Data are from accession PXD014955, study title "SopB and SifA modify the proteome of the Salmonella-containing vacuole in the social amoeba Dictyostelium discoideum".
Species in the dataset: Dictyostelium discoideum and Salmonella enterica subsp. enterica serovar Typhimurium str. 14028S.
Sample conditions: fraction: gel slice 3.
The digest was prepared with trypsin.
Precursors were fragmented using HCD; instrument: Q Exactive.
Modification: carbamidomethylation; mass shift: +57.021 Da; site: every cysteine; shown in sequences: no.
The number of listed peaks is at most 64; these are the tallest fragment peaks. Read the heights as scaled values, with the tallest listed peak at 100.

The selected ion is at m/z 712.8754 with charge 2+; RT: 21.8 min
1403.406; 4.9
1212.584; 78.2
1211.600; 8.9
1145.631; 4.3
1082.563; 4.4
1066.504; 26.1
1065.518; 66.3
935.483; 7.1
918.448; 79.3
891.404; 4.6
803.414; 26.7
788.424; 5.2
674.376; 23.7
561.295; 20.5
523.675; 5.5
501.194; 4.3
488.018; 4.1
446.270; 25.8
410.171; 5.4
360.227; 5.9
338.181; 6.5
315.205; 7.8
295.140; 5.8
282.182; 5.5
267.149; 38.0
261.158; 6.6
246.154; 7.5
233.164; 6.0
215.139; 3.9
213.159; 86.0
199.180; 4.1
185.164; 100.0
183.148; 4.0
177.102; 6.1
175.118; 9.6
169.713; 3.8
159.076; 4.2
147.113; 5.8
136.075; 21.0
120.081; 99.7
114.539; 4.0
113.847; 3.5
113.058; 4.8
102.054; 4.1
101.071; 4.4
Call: VLFFDELDSIAR
Chance of being right: 99%
Alternatives: none found
Mods: none
Calculated monoisotopic mass: 1423.7347 Da
Share of listed intensity explained: 78%
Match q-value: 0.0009
Organism: Dictyostelium discoideum
Observed mass: 1423.736 Da
Residues whose order the peaks leave open: V1-L2
Fragment ions:
1403.406; 4.9 none
1212.584; 78.2 y10
1211.600; 8.9 none
1145.631; 4.3 none
1082.563; 4.4 none
1066.504; 26.1 b9
1065.518; 66.3 y9
935.483; 7.1 none
918.448; 79.3 y8
891.404; 4.6 none
803.414; 26.7 y7
788.424; 5.2 none
674.376; 23.7 y6
561.295; 20.5 y5
523.675; 5.5 none
501.194; 4.3 none
488.018; 4.1 none
446.270; 25.8 y4
410.171; 5.4 internal FFD
360.227; 5.9 b3
338.181; 6.5 none
315.205; 7.8 none
295.140; 5.8 none
282.182; 5.5 none
267.149; 38.0 none
261.158; 6.6 internal LF
246.154; 7.5 y2
233.164; 6.0 internal LF-28
215.139; 3.9 none
213.159; 86.0 b2
199.180; 4.1 none
185.164; 100.0 a2
183.148; 4.0 none
177.102; 6.1 none
175.118; 9.6 y1
169.713; 3.8 none
159.076; 4.2 none
147.113; 5.8 none
136.075; 21.0 none
120.081; 99.7 immonium F
114.539; 4.0 none
113.847; 3.5 none
113.058; 4.8 none
102.054; 4.1 immonium E
101.071; 4.4 none